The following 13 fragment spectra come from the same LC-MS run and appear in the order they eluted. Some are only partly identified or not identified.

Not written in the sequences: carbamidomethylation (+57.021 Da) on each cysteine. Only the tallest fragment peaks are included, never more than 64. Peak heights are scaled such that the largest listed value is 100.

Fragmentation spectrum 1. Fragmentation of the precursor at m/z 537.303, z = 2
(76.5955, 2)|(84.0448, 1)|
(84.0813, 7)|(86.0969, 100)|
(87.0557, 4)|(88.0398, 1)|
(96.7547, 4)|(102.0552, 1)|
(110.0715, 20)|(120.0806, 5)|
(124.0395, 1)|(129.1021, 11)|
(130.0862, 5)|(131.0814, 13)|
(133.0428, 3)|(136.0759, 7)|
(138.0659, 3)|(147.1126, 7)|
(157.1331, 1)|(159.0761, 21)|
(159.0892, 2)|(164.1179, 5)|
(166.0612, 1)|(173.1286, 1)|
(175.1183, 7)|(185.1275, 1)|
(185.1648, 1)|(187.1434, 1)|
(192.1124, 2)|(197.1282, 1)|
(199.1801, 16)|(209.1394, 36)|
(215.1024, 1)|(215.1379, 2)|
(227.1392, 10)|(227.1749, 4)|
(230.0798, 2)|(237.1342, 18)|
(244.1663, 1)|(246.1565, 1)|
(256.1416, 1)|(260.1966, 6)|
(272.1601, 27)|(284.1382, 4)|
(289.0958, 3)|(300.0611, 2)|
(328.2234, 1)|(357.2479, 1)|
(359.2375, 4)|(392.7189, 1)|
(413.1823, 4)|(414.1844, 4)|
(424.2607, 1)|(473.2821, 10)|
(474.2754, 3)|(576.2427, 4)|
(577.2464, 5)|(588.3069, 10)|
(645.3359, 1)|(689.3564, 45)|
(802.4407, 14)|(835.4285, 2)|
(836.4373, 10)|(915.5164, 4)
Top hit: SALITN[+0.9840]NLAR
Confidence: 0.90
Other contenders: SALITNN[+0.9840]LAR (confidence 0.05)
The site of the modification is ambiguous.
Theoretical neutral mass: 1072.5877 Da | Cleavages seen: 8 of 9 | From protein: 40S ribosomal protein S12 (TRIADDRAFT_36212, B3S0X8) | Order not fixed by the main ion series: S1-A2
Ion assignments, taking the likeliest candidate: 175.1183: y1; 246.1565: y2; 359.2375: y3; 473.2821: y4; 588.3069: y5; 689.3564: y6; 802.4407: y7; 915.5164: y8; 159.0761: b2; 272.1601: b3; 392.7189: y7-H2O^2; 131.0814: a2; 244.1663: a3; 157.1331: internal AL-CO; 185.1275: internal AL; 187.1434: internal IT-CO; 197.1282: internal IT-H2O; 199.1801: internal LI-CO; 215.1379: internal IT; 227.1749: internal LI; 328.2234: internal LIT; 86.0969: imm. L/I; 87.0557: imm. N

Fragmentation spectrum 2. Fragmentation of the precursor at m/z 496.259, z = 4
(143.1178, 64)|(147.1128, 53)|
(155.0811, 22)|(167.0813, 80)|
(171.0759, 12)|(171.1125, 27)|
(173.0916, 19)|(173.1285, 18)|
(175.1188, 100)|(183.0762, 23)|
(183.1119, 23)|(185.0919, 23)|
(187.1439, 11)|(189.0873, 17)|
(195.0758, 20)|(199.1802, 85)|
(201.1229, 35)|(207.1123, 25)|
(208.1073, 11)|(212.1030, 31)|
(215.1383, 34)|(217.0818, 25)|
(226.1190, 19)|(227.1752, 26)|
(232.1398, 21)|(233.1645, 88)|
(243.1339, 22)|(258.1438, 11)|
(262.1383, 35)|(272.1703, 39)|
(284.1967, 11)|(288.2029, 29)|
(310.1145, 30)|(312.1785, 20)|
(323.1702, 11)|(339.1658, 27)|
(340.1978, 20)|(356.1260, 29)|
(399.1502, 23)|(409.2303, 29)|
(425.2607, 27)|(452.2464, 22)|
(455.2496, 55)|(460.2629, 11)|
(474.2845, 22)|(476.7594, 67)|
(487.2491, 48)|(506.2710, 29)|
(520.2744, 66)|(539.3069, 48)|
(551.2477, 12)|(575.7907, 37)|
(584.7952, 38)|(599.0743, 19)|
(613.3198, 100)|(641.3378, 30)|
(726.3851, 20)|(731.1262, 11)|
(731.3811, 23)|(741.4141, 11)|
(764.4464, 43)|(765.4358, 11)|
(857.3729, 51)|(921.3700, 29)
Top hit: EATDLGLIESPNKPFHGR isolated at M+1
Confidence: 0.99
Other contenders: none
Theoretical neutral mass: 1980.0065 Da | Cleavages seen: 9 of 17 | From protein: RNA-binding protein 26 (TRIADDRAFT_56265, B3RXN0) | Order not fixed by the main ion series: E1-L5, G6-L7, P11-N12, P14-H16
Ion assignments: 175.1188: y1; 232.1398: y2; 613.3198: y5; 741.4141: y6; 476.7594: y8^2; 520.2744: y9^2; 584.7952: y10^2; 641.3378: y11^2; 726.3851: y13^2; 575.7907: y10-H2O^2; 183.0762: b2-H2O; 399.1502: b4-H2O; 173.0916: a2; 284.1967: internal LGL; 340.1978: internal PNK

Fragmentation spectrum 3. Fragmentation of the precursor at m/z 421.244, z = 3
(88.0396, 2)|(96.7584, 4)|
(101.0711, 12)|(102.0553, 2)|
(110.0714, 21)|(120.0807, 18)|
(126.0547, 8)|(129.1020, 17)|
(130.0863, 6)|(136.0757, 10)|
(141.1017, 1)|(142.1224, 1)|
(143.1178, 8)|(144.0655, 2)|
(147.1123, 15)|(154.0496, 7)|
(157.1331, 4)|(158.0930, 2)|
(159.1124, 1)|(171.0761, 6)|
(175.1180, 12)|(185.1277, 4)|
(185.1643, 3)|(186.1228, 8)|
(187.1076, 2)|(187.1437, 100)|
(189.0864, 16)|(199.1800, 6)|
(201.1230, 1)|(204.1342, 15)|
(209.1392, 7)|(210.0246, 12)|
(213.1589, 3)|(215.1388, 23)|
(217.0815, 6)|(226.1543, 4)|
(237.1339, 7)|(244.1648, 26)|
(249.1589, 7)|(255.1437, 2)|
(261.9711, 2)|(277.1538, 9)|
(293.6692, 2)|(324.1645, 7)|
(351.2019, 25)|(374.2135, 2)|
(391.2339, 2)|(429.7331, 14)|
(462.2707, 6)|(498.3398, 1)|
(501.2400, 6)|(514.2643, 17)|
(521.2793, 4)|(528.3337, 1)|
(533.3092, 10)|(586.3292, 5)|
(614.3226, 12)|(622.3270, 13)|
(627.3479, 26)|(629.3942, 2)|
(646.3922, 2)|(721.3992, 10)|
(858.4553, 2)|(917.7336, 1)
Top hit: SRAEGLLAAFPK isolated at M+2
Confidence: 0.99
Other contenders: none
Theoretical neutral mass: 1258.7034 Da | Cleavages seen: 8 of 11 | From protein: Coatomer subunit delta (TRIADDRAFT_61957, B3SCF9) | Order not fixed by the main ion series: S1-A3, E4-G5
Ion assignments: 147.1123: y1; 244.1648: y2; 391.2339: y3; 462.2707: y4; 533.3092: y5; 646.3922: y6; 158.0930: b3^2; 501.2400: b5; 614.3226: b6; 129.1020: y1-H2O; 130.0863: y1-NH3; 226.1543: y2-H2O; 374.2135: y3-NH3; 586.3292: a6; 102.0553: imm. E; 120.0807: imm. F

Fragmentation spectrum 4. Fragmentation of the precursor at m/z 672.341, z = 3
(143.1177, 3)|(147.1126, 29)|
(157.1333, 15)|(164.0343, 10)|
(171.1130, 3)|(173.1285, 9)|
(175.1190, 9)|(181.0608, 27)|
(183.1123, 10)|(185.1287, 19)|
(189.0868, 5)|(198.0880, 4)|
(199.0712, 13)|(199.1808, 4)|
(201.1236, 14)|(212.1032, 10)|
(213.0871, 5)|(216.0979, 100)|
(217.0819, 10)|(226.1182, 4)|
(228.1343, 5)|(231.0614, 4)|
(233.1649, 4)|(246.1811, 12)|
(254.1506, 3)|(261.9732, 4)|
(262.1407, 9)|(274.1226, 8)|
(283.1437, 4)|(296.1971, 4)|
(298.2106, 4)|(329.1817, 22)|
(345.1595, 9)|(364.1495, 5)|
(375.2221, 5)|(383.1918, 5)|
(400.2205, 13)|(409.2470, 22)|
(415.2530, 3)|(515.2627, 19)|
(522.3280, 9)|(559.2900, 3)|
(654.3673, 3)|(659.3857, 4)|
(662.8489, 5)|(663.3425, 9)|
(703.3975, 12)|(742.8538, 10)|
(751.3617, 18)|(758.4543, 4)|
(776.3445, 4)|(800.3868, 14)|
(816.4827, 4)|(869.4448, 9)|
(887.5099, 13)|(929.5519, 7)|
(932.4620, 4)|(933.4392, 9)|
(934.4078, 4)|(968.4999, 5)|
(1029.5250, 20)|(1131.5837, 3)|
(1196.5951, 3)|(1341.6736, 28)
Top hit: SQLALCPNNEEVHIYVK isolated at M+1
Confidence: 0.99
Other contenders: none
Theoretical neutral mass: 2012.9990 Da | Cleavages seen: 11 of 16 | From protein: Actin-related protein 2/3 complex subunit (TRIADDRAFT_60814, B3S988) | Order not fixed by the main ion series: S1-Q2, P7-E11
Ion assignments: 147.1126: y1; 246.1811: y2; 409.2470: y3; 522.3280: y4; 659.3857: y5; 758.4543: y6; 1341.6736: y11; 751.3617: y12^2; 216.0979: b2; 329.1817: b3; 400.2205: b4; 742.8538: y12-NH3^2; 198.0880: b2-H2O; 199.0712: b2-NH3; 383.1918: b4-NH3; 157.1333: internal LA-CO; 185.1287: internal LA; 212.1032: internal PN; 274.1226: internal LC; 298.2106: internal LAL; 345.1595: internal ALC

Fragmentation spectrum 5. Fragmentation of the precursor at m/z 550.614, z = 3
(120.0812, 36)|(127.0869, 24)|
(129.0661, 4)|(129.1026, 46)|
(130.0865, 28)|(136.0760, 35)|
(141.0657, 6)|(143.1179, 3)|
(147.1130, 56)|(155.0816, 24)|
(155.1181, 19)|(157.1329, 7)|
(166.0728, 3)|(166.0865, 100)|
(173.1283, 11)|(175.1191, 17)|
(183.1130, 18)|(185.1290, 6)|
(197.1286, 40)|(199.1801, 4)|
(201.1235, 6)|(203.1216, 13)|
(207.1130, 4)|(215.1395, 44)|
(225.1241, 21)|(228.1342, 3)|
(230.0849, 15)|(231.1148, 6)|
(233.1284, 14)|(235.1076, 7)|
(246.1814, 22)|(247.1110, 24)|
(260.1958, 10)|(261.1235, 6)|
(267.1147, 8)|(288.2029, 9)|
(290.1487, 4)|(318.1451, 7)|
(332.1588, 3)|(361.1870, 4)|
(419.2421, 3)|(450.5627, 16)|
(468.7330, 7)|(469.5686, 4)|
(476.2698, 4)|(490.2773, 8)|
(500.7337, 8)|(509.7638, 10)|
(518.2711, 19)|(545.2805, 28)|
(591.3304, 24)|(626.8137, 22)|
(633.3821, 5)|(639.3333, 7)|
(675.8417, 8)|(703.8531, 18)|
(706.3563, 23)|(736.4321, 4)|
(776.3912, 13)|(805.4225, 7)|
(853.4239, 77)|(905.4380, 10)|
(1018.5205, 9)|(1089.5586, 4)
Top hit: ELGPYALEHYTEVK isolated at M+1
Confidence: 0.99
Other contenders: none
Theoretical neutral mass: 1647.8144 Da | Cleavages seen: 11 of 13 | From protein: Aldehyde dehydrogenase domain-containing protein (TRIADDRAFT_37388, B3RSM8) | Order not fixed by the main ion series: E1-L2, T11-E12
Ion assignments: 147.1130: y1; 246.1814: y2; 476.2698: y4; 639.3333: y5; 776.3912: y6; 905.4380: y7; 1018.5205: y8; 509.7638: y8^2; 1089.5586: y9; 545.2805: y9^2; 626.8137: y10^2; 450.5627: y11^3; 703.8531: y12^2; 469.5686: y12^3; 129.1026: y1-H2O; 130.0865: y1-NH3; 225.1241: b2-H2O; 215.1395: a2; 318.1451: internal GPY; 332.1588: internal PYA; 136.0760: imm. Y

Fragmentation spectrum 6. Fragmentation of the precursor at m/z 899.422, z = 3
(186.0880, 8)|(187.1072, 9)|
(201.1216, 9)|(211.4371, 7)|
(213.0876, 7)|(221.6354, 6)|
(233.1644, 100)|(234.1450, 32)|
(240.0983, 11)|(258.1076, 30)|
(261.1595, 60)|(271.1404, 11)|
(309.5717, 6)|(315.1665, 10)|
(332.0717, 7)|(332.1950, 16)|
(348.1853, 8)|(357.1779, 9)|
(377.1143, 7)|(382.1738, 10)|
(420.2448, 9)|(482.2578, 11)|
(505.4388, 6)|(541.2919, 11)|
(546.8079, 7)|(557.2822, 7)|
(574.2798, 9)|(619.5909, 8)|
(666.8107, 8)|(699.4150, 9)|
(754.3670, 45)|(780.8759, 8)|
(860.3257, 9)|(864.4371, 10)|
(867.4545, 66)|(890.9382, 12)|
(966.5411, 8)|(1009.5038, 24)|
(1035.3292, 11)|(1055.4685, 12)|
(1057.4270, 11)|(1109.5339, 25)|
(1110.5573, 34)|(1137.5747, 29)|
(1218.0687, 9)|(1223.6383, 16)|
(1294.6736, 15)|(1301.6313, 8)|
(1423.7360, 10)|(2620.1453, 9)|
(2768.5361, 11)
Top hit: LFAYDDKSDPDYQGNVISNATFSK isolated at M+1
Confidence: 0.90
Other contenders: none
Theoretical neutral mass: 2694.2449 Da | Cleavages seen: 9 of 23 | From protein: Aminotransferase class I/classII large domain-containing protein (TRIADDRAFT_53439, B3RP84) | Order not fixed by the main ion series: L1-F2, Y4-D9, P10-Q13, G14-N15, S18-A20, T21-F22, S23-K24
Ion assignments: 234.1450: y2; 482.2578: y4; 754.3670: y7; 867.4545: y8; 966.5411: y9; 1137.5747: y11; 1218.0687: y22^2; 261.1595: b2; 332.1950: b3; 1055.4685: b9; 233.1644: a2; 186.0880: internal QG; 201.1216: internal IS; 213.0876: internal DP; 271.1404: internal GNV; 315.1665: internal ISN; 382.1738: internal FAY

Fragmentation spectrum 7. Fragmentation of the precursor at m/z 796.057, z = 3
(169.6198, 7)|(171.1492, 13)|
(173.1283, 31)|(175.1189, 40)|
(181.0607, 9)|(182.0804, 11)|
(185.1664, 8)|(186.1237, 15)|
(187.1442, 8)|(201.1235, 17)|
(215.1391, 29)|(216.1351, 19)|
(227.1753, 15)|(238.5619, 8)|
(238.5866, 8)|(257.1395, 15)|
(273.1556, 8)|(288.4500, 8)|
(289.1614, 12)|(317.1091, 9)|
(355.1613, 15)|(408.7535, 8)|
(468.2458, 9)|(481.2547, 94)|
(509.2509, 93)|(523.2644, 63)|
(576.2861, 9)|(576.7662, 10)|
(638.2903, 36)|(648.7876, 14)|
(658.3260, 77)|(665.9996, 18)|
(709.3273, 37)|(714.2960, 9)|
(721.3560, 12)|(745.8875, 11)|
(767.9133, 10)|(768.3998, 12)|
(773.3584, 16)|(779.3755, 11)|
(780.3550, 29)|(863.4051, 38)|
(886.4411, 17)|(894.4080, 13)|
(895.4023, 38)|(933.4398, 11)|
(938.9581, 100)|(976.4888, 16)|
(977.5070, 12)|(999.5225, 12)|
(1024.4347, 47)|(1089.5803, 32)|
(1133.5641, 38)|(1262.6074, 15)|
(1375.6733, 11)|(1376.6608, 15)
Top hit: SIPASEQTVEDGATLLDPAWER isolated at M+1
Confidence: 0.90
Other contenders: none
Theoretical neutral mass: 2384.1496 Da | Cleavages seen: 6 of 21 | From protein: Alpha-actinin (TRIADDRAFT_37811, B3S0V2) | Order not fixed by the main ion series: S1-I2, P3-T14, P18-E21
Ion assignments: 175.1189: y1; 658.3260: y5; 773.3584: y6; 886.4411: y7; 999.5225: y8; 201.1235: b2; 173.1283: a2

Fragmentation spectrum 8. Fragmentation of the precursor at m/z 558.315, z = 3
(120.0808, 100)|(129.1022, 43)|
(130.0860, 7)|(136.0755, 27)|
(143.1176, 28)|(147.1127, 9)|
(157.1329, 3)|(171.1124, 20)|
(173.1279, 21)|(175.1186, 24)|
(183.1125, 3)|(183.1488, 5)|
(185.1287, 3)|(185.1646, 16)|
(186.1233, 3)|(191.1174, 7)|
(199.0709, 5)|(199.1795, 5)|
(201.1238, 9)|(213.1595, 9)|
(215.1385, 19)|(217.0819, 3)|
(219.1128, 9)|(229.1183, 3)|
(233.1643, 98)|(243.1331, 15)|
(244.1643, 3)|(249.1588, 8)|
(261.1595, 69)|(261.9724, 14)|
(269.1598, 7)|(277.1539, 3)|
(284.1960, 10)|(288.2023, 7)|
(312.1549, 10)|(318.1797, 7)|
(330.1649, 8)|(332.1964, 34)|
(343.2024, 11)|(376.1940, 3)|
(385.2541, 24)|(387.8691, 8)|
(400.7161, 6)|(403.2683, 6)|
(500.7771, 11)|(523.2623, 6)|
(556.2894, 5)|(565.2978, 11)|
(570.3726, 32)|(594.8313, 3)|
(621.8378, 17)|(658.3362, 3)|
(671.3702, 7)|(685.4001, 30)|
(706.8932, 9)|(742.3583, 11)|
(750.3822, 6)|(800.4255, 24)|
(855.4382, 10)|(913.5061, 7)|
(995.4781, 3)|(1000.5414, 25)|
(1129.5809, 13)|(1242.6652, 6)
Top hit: LFAVIESLDN[+0.9840]GKPIR
Confidence: 0.99
Other contenders: none
Theoretical neutral mass: 1671.9196 Da | Cleavages seen: 12 of 14 | From protein: Aldehyde dehydrogenase domain-containing protein (TRIADDRAFT_23891, B3RW19) | Order not fixed by the main ion series: L1-F2, G11-K12
Ion assignments: 175.1186: y1; 288.2023: y2; 385.2541: y3; 570.3726: y5; 685.4001: y6; 343.2024: y6^2; 800.4255: y7; 400.7161: y7^2; 913.5061: y8; 1000.5414: y9; 500.7771: y9^2; 1129.5809: y10; 565.2978: y10^2; 1242.6652: y11; 621.8378: y11^2; 671.3702: y12^2; 706.8932: y13^2; 261.1595: b2; 332.1964: b3; 556.2894: y10-H2O^2; 233.1643: a2; 143.1176: internal AV-CO; 171.1124: internal AV; 173.1279: internal SL-CO; 183.1125: internal SL-H2O; 185.1646: internal VI-CO; 186.1233: internal GK; 191.1174: internal FA-CO; 199.0709: internal ES-H2O; 201.1238: internal SL; 213.1595: internal VI; 215.1385: internal IE-CO; 217.0819: internal ES; 219.1128: internal FA; 229.1183: internal LD; 243.1331: internal IE; 284.1960: internal AVI; 312.1549: internal IES-H2O; 318.1797: internal FAV; 330.1649: internal IES; 120.0808: imm. F

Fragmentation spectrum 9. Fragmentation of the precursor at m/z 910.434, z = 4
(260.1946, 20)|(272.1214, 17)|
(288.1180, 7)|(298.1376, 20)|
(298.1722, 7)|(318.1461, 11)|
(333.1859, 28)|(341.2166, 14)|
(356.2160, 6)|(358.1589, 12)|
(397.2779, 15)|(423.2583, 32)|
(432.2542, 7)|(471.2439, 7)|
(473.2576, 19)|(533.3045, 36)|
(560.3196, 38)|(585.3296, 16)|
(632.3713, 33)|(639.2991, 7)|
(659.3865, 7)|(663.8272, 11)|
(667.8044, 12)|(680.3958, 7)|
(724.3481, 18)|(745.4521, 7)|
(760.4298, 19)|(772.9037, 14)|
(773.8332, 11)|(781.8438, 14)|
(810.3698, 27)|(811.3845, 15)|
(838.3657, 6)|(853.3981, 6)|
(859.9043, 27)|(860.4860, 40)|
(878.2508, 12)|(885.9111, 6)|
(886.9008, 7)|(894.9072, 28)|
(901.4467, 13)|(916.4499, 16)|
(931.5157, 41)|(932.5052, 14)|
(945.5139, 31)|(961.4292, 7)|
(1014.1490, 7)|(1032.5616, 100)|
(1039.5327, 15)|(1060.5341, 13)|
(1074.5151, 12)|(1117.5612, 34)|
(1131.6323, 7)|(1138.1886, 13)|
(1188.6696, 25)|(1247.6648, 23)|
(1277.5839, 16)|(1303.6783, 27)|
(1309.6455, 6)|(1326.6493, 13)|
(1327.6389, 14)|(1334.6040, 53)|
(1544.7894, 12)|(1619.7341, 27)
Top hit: LLEDQGLFCREDQTTLVGDIGCGDGGATVHYLK isolated at M+1
Confidence: 0.55
Other contenders: LLEDQGLFCREDQ[+0.9840]TTLVGDIGCGDGGATVHYLK (confidence 0.10); LLEDQ[+0.9840]GLFCREDQTTLVGDIGCGDGGATVHYLK (confidence 0.10); LLEDQGLFCR[+0.9840]EDQTTLVGDIGCGDGGATVHYLK (confidence 0.10)
From protein: Methyltransferase domain-containing protein (TRIADDRAFT_61335, B3SAP8)
Ion assignments, taking the likeliest candidate: 260.1946: y2; 423.2583: y3; 560.3196: y4; 659.3865: y5; 760.4298: y6; 945.5139: y9; 473.2576: y9^2; 1060.5341: y10; 1117.5612: y11; 1277.5839: y12; 639.2991: y12^2; 1334.6040: y13; 667.8044: y13^2; 724.3481: y14^2; 1619.7341: y16; 810.3698: y16^2; 859.9043: y17^2; 916.4499: y18^2; 356.2160: b3; 471.2439: b4; 853.3981: b14^2; 894.9072: b15-H2O^2; 272.1214: internal VGD; 358.1589: internal LED

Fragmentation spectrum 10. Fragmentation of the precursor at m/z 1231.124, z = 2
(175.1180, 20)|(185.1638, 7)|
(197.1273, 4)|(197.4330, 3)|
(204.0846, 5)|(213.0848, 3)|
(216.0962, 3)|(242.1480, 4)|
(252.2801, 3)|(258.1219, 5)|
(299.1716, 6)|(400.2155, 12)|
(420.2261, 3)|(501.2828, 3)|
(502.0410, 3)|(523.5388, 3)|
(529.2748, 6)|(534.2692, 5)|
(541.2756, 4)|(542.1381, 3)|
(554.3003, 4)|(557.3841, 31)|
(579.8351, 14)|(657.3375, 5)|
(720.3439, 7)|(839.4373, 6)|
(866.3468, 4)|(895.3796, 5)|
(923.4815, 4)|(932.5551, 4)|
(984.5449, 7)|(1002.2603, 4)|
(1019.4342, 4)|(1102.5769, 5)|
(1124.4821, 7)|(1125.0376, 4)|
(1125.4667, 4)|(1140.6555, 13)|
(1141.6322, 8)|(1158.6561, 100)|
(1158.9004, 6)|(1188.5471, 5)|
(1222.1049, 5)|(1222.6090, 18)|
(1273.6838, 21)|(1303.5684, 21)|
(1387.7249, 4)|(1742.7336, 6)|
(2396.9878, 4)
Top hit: AWTGLQSISEDDPELFDIIRR
Confidence: 0.90
Other contenders: none
Theoretical neutral mass: 2460.2285 Da | Cleavages seen: 8 of 20 | From protein: glycine hydroxymethyltransferase (TRIADDRAFT_53932, B3RMF1) | Specificity: one end was not made by the enzyme | Order not fixed by the main ion series: A1-W2, T3-L5, S7-D11, P13-E14, L15-D17, I18-R20
Ion assignments: 175.1180: y1; 557.3841: y4; 932.5551: y7; 1158.6561: y9; 1273.6838: y10; 258.1219: b2; 529.2748: b5; 657.3375: b6; 1188.5471: b11; 1303.5684: b12; 1140.6555: y9-H2O; 1141.6322: y9-NH3; 839.4373: b8-H2O; 501.2828: a5; 1222.1049: prec-H2O^2; 1222.6090: prec-NH3^2; 213.0848: internal DP; 216.0962: internal QS; 242.1480: internal LQ; 299.1716: internal GLQ; 400.2155: internal TGLQ

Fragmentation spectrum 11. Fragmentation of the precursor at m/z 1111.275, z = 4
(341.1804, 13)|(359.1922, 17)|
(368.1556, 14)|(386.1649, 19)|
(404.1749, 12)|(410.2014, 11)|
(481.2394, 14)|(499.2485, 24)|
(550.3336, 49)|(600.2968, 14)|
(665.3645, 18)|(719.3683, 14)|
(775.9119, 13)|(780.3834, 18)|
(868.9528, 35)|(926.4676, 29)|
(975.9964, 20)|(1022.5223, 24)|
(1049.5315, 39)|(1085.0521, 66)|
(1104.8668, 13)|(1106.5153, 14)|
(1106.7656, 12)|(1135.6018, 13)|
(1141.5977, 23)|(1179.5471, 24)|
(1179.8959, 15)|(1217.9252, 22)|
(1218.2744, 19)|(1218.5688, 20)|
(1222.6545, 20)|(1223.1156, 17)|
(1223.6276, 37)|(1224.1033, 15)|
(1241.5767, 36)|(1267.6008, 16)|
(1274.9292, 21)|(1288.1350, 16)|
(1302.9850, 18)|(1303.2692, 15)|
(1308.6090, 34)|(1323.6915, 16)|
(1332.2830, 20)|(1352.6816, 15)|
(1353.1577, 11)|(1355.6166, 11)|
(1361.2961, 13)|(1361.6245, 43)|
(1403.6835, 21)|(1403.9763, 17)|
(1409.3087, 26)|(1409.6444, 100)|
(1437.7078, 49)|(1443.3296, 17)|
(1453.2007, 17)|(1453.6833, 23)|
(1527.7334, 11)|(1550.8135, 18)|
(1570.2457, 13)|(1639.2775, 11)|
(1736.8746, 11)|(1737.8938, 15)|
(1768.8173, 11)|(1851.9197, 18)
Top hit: LTGSSATTADGTTHSFSDEEYIAFVDWINTSLNKDDYLVR isolated at M+2
Confidence: 0.99
Other contenders: none
Theoretical neutral mass: 4439.0717 Da | Cleavages seen: 24 of 39 | From protein: Fimbrin (TRIADDRAFT_59479, B3S5U5) | Order not fixed by the main ion series: L1-T2, G3-S4, A9-H14, S15-F16, S17-E20, N33-K34, Y37-R40
Ion assignments: 550.3336: y4; 665.3645: y5; 780.3834: y6; 1022.5223: y8; 1135.6018: y9; 1222.6545: y10; 1323.6915: y11; 1437.7078: y12; 1550.8135: y13; 775.9119: y13^2; 1736.8746: y14; 868.9528: y14^2; 1851.9197: y15; 926.4676: y15^2; 975.9964: y16^2; 1049.5315: y17^2; 1085.0521: y18^2; 1141.5977: y19^2; 1223.1156: y20^2; 1453.2007: y24^2; 1570.2457: y26^2; 1274.9292: y33^3; 1308.6090: y34^3; 1332.2830: y35^3; 1361.2961: y36^3; 1409.3087: y38^3; 359.1922: b4; 719.3683: b8; 341.1804: b4-H2O; 499.2485: b6-H2O; 600.2968: b7-H2O; 1106.5153: prec-NH3^4; 1106.7656: prec-NH3^4 iso1; 1223.6276: y20^2 iso1; 1361.6245: y36^3 iso1; 1409.6444: y38^3 iso1

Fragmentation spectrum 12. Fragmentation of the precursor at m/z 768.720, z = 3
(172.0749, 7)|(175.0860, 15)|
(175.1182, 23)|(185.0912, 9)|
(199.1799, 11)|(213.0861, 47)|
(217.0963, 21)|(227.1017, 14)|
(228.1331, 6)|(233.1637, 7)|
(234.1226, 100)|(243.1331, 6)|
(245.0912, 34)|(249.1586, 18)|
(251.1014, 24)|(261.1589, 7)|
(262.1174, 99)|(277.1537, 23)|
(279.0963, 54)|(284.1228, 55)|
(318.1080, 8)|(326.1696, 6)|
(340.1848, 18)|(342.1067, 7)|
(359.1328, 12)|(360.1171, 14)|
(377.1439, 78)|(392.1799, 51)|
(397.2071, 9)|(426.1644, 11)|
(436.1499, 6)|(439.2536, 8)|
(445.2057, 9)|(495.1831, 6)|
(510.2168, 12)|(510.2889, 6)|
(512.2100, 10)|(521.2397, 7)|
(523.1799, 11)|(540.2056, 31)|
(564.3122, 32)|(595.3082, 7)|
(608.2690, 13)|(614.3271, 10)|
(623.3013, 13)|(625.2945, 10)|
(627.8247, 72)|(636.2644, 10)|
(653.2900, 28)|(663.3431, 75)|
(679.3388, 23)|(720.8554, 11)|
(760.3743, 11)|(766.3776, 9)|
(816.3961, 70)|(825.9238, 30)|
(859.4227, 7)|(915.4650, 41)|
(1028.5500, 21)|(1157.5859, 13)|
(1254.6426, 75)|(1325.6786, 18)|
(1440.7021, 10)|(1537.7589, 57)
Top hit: NFDYLIPDAPELVHDFLER isolated at M+1
Confidence: 0.99
Other contenders: none
Theoretical neutral mass: 2302.1270 Da | Cleavages seen: 15 of 18 | From protein: Coatomer subunit beta (TRIADDRAFT_22765, B3RRM9) | Order not fixed by the main ion series: N1-F2, F16-E18
Ion assignments: 175.1182: y1; 564.3122: y4; 679.3388: y5; 816.3961: y6; 915.4650: y7; 1028.5500: y8; 1157.5859: y9; 1254.6426: y10; 627.8247: y10^2; 1325.6786: y11; 663.3431: y11^2; 1440.7021: y12; 720.8554: y12^2; 1537.7589: y13; 825.9238: y14^2; 262.1174: b2; 377.1439: b3; 540.2056: b4; 653.2900: b5; 766.3776: b6; 760.3743: y13-H2O^2; 245.0912: b2-NH3; 359.1328: b3-H2O; 360.1171: b3-NH3; 523.1799: b4-NH3; 636.2644: b5-NH3; 234.1226: a2; 512.2100: a4; 625.2945: a5; 185.0912: internal PD-CO; 213.0861: internal PD; 227.1017: internal PE; 233.1637: internal FL-CO; 243.1331: internal EL; 249.1586: internal YL-CO; 251.1014: internal DY-CO; 261.1589: internal FL; 277.1537: internal YL; 279.0963: internal DY; 284.1228: internal PDA; 326.1696: internal IPD; 340.1848: internal PEL; 392.1799: internal DYL; 397.2071: internal IPDA; 426.1644: internal FDY; 439.2536: internal LIPD; 510.2168: internal PDAPE; 623.3013: internal PDAPEL

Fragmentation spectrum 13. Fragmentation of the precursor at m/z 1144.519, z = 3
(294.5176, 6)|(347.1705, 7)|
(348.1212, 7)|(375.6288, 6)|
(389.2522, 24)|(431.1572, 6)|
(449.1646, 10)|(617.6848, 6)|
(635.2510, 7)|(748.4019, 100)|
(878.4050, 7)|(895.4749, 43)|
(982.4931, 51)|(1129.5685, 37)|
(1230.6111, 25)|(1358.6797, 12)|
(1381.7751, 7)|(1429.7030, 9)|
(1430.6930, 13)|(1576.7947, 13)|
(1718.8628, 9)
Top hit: SEMTPM[+15.9949]ENFIN[+0.9840]GCLAAAFAQTFSFPFDTIR isolated at M+1
Confidence: 0.75
Other contenders: SEMTPM[+15.9949]EN[+0.9840]FINGCLAAAFAQTFSFPFDTIR isolated at M+1 (confidence 0.15)
From protein: Solute carrier family 25 member 43 (TRIADDRAFT_36034, B3RW99)
Ion assignments, taking the likeliest candidate: 389.2522: y3; 748.4019: y6; 895.4749: y7; 982.4931: y8; 1129.5685: y9; 1230.6111: y10; 1358.6797: y11; 1429.7030: y12; 1576.7947: y13; 1718.8628: y15; 348.1212: b3; 449.1646: b4; 431.1572: b4-H2O; 347.1705: internal FAQ; 635.2510: internal PM[+15.9949]ENF

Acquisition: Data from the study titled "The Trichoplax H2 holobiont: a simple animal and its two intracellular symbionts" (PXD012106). The sample was taken from Trichoplax sp. H2. Recorded for this sample: material: whole animals. Digest: trypsin. Acquired on Q Exactive with HCD.